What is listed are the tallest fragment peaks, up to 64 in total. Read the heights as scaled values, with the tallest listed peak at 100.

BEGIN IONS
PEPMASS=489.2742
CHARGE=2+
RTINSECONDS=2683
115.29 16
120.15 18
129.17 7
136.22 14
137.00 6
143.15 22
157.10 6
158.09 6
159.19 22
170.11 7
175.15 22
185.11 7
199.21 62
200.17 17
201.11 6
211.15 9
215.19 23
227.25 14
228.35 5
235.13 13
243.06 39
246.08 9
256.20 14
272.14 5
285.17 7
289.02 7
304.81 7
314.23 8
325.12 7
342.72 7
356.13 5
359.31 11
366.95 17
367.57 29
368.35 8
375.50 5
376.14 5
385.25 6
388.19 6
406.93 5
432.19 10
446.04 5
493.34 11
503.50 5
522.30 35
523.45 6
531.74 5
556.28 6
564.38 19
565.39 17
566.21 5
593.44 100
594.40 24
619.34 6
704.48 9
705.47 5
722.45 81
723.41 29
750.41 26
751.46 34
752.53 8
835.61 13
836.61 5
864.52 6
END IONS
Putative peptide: AAIEAYIAR [almost certain, 99%]
Mods: none
Error: -0.3 ppm
Bonds covered: 7 of 8
Measured neutral mass: 976.534 Da
Order not shown by the fragments: none
Assignments:
175.15 y1+
246.08 y2+
359.31 y3+
522.30 y4+
593.44 y5+
722.45 y6+
835.61 y7+
143.15 b2+
256.20 b3+
385.25 b4+
619.34 b6+
157.10 y1-H2O+
704.48 a7+ or y6-H2O+
136.22 immonium Y
523.45 y4+ iso1
594.40 y5+ iso1
723.41 y6+ iso1
836.61 y7+ iso1

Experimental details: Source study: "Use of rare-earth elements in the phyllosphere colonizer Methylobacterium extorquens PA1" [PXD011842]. Species: Methylorubrum extorquens PA1. Sample conditions: strain: PA1; material: bacterial cells. Cleavage enzyme: trypsin. MS/MS on Orbitrap Fusion, fragmentation by HCD. Fragment tolerance: 0.5 m/z.